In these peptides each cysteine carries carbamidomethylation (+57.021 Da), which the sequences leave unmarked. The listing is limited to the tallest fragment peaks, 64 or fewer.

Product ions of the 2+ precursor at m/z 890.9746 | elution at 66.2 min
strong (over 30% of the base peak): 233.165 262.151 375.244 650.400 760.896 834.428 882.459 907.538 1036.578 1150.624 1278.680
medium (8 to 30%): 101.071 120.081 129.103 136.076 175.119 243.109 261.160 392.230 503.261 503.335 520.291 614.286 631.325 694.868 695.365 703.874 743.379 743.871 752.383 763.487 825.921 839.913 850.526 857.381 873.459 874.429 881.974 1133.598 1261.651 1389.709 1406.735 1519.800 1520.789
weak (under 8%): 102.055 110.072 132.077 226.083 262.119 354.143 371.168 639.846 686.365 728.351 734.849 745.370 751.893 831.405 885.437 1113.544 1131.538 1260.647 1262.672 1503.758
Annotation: [(175.119, "y1 +R"), (262.151, "y2 +S"), (503.335, "y4 +KI"), (650.400, "y5 +F"), (763.487, "y6 +I"), (850.526, "y7 +S"), (907.538, "y8 +G"), (1036.578, "y9 +E"), (1150.624, "y10 +N"), (1278.680, "y11 +Q"), (639.846, "y11++"), (1406.735, "y12 +Q"), (703.874, "y12++"), (1520.789, "y13 +N"), (760.896, "y13++"), (834.428, "y14++ +F"), (261.160, "b2 +LF"), (503.261, "b4 +NQ"), (631.325, "b5 +Q"), (745.370, "b6 +N"), (1131.538, "b10"), (1519.800, "b13 +FKI"), (1133.598, "y10-NH3"), (1261.651, "y11-NH3"), (1389.709, "y12-NH3"), (694.868, "y12-H2O++"), (695.365, "y12-NH3++"), (1503.758, "y13-NH3"), (752.383, "y13-NH3++"), (825.921, "y14-NH3++"), (614.286, "b5-NH3"), (857.381, "b7-NH3"), (1113.544, "b10-H2O"), (751.893, "b13-NH3++"), (233.165, "a2"), (881.974, "precursor-H2O++"), (882.459, "precursor-NH3++"), (243.109, "int(NQ)"), (262.119, "int(FN)"), (371.168, "int(NQQ)"), (101.071, "Q immonium"), (102.055, "E immonium"), (120.081, "F immonium")]
Peptide candidates:
1. LFNQQNEGSIFKISR, 99%
Modified residues: none; Chemical formula: C79H125N23O24; Monoisotopic mass: 1779.9268 Da; Intensity explained: 82%; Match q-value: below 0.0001; Measured neutral mass: 1779.935 Da

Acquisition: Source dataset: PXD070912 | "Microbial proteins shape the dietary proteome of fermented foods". Conditions of this sample: material: tempeh; extract: SDS lysate, S-Trap tryptic peptides. The proteins underwent trypsin digestion. Acquisition details: instrument Orbitrap Exploris 480, fragmentation HCD.